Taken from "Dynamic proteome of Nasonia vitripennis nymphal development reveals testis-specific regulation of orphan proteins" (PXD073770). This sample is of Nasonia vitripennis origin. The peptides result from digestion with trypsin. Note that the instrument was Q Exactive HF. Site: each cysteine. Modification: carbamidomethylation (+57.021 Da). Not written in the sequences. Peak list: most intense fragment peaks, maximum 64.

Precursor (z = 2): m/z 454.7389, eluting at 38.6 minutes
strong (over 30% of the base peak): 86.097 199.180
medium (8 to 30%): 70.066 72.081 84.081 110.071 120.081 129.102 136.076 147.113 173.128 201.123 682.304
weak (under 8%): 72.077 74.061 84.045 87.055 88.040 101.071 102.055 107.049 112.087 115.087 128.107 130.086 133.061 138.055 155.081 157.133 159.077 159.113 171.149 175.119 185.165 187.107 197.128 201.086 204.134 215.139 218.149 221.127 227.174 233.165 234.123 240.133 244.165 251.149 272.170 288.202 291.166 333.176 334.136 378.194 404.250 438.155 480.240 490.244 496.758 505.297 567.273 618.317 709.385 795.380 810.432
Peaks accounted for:
147.113 y1+ +K
333.176 y3+ +GE
480.240 y4+ +F
567.273 y5+ +S
682.304 y6+ +D
795.380 y7+ +I
227.174 b2+ +LI
129.102 y1-H2O+
130.086 y1-NH3+
199.180 a2+
334.136 internal-FGE
84.045 imm(E-H2O)
84.081 imm(K-NH3)
86.097 imm(L/I)
88.040 imm(D)
102.055 imm(E)
120.081 imm(F)
Candidates:
#1 LIDSFGEK	high, 99%
Molecular formula: C41H65N9O14
Calculated monoisotopic mass: 907.4651 Da
Error: -2.0 ppm
Backbone bonds with an ion: 6 of 7
From protein: Uncharacterized protein (100119862, A0A7M7GAV4)
Observed mass: 907.463 Da
Stretches of unproven order: G6-E7